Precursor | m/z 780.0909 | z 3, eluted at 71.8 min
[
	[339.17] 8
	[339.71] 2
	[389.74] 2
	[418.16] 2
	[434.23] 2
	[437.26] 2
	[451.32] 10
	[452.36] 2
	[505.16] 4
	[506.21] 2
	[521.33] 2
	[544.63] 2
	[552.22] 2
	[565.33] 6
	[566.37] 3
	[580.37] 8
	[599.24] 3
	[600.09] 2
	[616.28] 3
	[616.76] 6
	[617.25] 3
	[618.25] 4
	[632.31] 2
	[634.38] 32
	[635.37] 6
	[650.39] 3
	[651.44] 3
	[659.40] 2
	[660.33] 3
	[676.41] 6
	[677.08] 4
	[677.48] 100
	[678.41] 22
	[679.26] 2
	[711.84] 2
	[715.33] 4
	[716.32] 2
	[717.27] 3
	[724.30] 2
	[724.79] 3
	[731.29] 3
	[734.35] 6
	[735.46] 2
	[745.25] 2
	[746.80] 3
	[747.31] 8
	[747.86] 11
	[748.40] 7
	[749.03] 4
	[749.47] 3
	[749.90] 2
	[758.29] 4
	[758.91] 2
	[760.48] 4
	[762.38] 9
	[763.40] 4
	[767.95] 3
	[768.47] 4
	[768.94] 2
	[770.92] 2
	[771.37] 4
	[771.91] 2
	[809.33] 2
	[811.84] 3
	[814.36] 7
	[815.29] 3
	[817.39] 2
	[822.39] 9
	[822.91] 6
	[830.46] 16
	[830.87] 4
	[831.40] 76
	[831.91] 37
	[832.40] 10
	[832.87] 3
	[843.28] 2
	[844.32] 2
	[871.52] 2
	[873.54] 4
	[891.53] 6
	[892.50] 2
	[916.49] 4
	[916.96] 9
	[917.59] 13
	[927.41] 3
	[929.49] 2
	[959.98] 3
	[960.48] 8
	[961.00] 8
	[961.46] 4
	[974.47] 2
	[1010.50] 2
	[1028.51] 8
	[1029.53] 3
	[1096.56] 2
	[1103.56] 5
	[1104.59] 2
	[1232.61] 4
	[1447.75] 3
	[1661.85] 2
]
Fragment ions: 451.32 (y1), 580.37 (y2), 677.48 (y3), 339.17 (y3 2+), 891.53 (y5), 434.23 (b1), 521.33 (b2), 634.38 (b3), 830.46 (b5), 917.59 (b6), 974.47 (b7), 1103.56 (b8), 1232.61 (b9), 1447.75 (b11), 1661.85 (b13), 831.40 (b13 2+), 659.40 (y3-H2O), 760.48 (y4-H2O), 873.54 (y5-H2O), 822.39 (b13-H2O 2+), 452.36 (y1 isotope), 635.37 (b3 isotope), 678.41 (y3 isotope), 892.50 (y5 isotope), 1104.59 (b8 isotope)
Candidate: [TMTpro]-ESLPVSGEESQLTPEK[TMTpro]
Reliability: 0.99
Molecular formula: C89[13C]14H170N20[15N]4O36; Explained intensity: 52%; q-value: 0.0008; Protein: A-kinase anchor protein 11 (AKAP11, Q9UKA4); Residues: 969-984; Taxon: Homo sapiens

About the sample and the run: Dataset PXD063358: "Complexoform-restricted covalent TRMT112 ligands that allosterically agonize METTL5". This sample is of Homo sapiens origin. Experimental condition: strain: Ramos; material: cells; extract: streptavidin enrichment of probe-labelled proteins (protein-directed ABPP); method: TMT multiplex, MS3, Orbitrap; multiplexed conditions: DMSO or competitors FWG-1A, FWG-1B, FWG-2A, FWG-2B (50 µM, 3 h) followed by alkyne probes FWG-3A, FWG-3B, FWG-4A, FWG-4B (10 µM, 1 h); fraction: 04. Digestion was done with trypsin. Fragmentation by CID. Low-resolution MS/MS; allow 0.5 m/z on fragment masses.